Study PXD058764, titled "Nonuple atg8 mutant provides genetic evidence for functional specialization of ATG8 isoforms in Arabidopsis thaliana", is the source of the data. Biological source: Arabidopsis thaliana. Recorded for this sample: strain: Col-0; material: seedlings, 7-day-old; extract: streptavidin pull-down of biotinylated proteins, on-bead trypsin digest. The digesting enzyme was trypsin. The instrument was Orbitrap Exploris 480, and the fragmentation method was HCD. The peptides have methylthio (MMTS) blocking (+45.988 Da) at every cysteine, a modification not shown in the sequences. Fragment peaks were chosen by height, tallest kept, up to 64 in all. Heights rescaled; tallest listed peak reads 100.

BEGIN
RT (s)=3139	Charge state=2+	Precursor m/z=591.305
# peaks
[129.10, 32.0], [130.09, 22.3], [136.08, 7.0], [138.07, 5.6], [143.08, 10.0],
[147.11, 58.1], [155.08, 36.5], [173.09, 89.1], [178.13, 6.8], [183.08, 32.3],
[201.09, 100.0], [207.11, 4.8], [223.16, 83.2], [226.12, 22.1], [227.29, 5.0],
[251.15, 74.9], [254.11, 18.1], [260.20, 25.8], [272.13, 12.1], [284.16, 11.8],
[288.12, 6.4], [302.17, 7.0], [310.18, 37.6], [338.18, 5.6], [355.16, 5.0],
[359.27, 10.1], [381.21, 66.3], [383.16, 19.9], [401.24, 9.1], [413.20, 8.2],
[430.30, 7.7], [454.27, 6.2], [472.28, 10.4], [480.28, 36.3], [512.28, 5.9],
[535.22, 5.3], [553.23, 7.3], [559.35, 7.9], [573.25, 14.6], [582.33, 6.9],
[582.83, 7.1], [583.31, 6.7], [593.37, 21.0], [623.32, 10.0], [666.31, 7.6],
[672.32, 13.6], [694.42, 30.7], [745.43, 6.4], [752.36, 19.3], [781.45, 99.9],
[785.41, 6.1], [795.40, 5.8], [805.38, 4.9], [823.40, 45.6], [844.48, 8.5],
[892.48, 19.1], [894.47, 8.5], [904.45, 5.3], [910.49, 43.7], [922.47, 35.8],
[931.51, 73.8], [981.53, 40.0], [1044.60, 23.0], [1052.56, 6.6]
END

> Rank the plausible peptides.
- EAAESTLVAYK (prob. 0.99)

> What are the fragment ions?
201.09 b2
781.45 y7
173.09 a2
381.21 y3
147.11 y1
910.49 y8
981.53 y9
310.18 y2
480.28 y4
183.08 b2-H2O
129.10 y1-H2O
694.42 y6
130.09 y1-NH3
593.37 y5
383.16 b4-H2O
892.48 y8-H2O
254.11 b3-H2O
272.13 b3
284.16 int. STL-H2O
143.08 int. AA
401.24 int. STLV
302.17 int. STL
136.08 immonium Y
1052.56 y10
288.12 int. AES

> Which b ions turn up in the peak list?
b2 and b3.